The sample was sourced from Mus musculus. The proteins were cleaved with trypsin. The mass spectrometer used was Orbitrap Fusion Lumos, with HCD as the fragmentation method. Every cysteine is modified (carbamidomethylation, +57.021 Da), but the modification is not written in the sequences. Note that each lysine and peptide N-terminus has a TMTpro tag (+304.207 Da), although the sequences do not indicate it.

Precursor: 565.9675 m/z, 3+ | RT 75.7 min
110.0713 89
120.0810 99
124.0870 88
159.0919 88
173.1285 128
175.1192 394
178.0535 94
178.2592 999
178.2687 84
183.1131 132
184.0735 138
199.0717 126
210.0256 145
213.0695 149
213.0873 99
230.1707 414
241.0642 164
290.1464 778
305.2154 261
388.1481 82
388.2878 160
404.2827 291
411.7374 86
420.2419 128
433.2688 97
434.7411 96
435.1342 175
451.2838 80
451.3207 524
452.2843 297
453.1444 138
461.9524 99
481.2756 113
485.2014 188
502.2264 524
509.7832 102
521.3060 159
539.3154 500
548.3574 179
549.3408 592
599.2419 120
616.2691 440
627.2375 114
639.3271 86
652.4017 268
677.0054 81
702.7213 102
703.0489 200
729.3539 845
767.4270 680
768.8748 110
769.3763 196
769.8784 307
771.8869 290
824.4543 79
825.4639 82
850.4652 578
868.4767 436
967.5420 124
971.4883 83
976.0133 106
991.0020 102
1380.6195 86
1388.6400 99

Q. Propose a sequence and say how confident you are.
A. FSLDTVINPDDR
Reliability: 0.99
Other contenders: none close

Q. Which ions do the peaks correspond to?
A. 175.1192 = y1 +R | 290.1464 = y2 +D | 502.2264 = y4 +PD | 616.2691 = y5 +N | 729.3539 = y6 +I | 452.2843 = b1 +F | 539.3154 = b2 +S | 652.4017 = b3 +L | 767.4270 = b4 +D | 868.4767 = b5 +T | 967.5420 = b6 +V | 388.1481 = y3-NH3 | 485.2014 = y4-NH3 | 599.2419 = y5-NH3 | 521.3060 = b2-H2O | 850.4652 = b5-H2O | 213.0873 = int PD | 120.0810 = immonium F | 305.2154 = intact tag

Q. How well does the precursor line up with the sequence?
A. The calculated m/z comes out at 565.9673, for an error of +0.4 ppm.

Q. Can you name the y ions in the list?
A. y1, y2, y4, y5 and y6.

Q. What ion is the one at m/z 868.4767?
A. Peak m/z 868.4767 -> b5: the first 5 residues (FSLDT), charge 1+.

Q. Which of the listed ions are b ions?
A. b1, b2, b3, b4, b5 and b6.